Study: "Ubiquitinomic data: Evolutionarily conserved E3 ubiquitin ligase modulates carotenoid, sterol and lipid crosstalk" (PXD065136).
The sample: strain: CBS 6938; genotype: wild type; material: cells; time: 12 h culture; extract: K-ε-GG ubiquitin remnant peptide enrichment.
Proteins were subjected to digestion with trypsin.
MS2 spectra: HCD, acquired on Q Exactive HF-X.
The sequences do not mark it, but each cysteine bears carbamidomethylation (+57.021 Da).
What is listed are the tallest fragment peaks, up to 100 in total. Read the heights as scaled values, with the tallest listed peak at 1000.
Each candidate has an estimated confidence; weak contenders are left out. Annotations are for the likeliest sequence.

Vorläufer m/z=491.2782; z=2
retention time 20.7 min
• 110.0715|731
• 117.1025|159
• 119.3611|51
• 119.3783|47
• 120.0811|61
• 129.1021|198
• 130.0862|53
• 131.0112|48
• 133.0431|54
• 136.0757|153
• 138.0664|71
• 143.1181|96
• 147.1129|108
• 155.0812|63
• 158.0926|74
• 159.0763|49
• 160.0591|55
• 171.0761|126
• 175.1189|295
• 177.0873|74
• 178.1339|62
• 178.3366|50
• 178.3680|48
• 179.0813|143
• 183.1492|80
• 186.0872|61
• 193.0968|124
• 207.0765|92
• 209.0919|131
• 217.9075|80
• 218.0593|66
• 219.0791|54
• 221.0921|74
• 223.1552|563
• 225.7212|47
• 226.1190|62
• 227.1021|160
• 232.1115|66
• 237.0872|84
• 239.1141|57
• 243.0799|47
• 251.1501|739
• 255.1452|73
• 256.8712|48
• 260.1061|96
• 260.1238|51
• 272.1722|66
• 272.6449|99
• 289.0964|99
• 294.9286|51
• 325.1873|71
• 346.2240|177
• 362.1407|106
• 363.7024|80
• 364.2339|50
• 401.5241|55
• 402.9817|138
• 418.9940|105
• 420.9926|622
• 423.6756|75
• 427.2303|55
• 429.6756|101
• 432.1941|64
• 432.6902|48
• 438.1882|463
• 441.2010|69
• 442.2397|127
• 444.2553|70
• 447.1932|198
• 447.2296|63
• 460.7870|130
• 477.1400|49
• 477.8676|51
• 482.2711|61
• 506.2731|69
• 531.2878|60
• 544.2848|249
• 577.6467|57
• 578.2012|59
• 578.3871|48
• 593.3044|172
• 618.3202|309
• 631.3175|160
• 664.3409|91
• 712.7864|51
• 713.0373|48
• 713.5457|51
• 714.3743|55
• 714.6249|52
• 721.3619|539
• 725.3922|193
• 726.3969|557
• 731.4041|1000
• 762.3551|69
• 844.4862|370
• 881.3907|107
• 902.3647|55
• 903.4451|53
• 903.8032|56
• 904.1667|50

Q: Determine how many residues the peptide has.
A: The peptide is 9 residues long.

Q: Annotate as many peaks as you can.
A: y1 175.1189, y4 444.2553, y5 531.2878, y6 618.3202, y7 731.4041, y8 844.4862, b2 251.1501, b3 364.2339, y1-NH3 158.0926, y4-NH3 427.2303, y7-NH3 714.3743, b3-H2O 346.2240, a2 223.1552, prec-H2O++ 482.2711, Imm-H 110.0715

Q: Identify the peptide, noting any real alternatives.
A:
  HLLSSPATR | confident

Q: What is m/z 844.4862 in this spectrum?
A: m/z 844.4862 is y8: the last 8 residues (LLSSPATR), charge 1+.

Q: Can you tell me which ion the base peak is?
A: m/z 731.4041 is due to y7, that is, the last 7 residues (LSSPATR), charge 1+.